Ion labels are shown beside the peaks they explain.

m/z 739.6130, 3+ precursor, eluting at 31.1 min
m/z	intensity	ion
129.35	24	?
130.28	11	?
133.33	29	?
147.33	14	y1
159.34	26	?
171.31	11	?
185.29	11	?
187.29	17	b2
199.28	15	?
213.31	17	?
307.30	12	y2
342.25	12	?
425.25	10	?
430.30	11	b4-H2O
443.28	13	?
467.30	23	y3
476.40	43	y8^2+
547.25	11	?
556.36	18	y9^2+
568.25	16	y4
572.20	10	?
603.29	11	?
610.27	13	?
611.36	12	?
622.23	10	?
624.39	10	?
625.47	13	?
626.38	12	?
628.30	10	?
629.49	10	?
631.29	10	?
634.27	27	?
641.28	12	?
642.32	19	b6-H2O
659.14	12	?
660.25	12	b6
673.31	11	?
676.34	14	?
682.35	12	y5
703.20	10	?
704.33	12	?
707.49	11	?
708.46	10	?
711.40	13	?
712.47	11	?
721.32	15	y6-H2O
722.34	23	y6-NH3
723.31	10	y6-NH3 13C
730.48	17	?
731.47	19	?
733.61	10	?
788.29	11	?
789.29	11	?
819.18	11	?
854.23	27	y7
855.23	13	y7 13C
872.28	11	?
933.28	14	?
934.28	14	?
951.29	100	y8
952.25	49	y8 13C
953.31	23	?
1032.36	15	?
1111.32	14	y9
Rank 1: SVTC(cam)PDETSEC(cam)PDGNTC(cam)C(cam)K - near certain, 99%
Chemical formula: C83H133N25O38S4 | Precursor error: +2.1 ppm | Explained intensity: 42% | Bond coverage: 10 of 18 | Residues whose order the peaks leave open: S1-V2, T3-D6, E7-E10, D13-G14

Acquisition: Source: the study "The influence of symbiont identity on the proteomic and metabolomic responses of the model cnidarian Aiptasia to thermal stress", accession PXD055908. Organism: Exaiptasia diaphana. The study asks how the identity of the dinoflagellate symbiont (native Breviolum minutum versus non-native Symbiodinium microadriaticum or Durusdinium trenchii) shapes the host proteome and metabolome response of the anemone Aiptasia to heat stress. Inoculated anemones were kept at control temperature or ramped to 32 °C, with 5 replicate jars per symbiont and temperature, and the host fraction was analysed. Enzyme: trypsin. Recorded with HCD fragmentation (instrument: Orbitrap Fusion Lumos). Low-resolution MS/MS; allow 0.5 m/z on fragment masses.